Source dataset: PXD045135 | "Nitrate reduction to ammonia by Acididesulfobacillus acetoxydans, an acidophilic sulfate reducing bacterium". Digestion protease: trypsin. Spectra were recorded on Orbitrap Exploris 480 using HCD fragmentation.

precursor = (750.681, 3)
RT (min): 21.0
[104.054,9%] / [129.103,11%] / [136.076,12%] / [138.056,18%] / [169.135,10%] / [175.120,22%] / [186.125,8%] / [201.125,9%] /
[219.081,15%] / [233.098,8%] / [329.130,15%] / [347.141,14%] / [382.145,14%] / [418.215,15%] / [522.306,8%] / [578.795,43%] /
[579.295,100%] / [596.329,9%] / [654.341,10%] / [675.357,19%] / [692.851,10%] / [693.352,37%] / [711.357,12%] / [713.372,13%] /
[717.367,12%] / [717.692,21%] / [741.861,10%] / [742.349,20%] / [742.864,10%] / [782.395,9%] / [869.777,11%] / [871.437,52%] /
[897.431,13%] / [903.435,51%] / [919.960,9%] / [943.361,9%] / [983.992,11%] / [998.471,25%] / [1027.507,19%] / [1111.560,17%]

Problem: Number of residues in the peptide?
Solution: Residues: 20.

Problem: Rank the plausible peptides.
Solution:
  AM[+15.9949]YIM[+15.9949]GEDPVLTDADANHVR	secure

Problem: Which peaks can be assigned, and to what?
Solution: 693.35 is y6-H2O, 998.47 is y9, 175.12 is y1, 1111.56 is y10, 219.08 is b2, 382.15 is b3, 711.36 is y6, 136.08 is immonium Y, 654.34 is y12^2, 104.05 is immonium M, 943.36 is b8, 782.40 is y7, 596.33 is y5

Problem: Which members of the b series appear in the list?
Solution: b2, b3 and b8.

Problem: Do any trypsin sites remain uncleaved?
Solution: Missed sites: 0.

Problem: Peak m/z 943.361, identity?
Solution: m/z 943.361 corresponds to b8, i.e. the first 8 residues (AMYIMGED), charge 1+.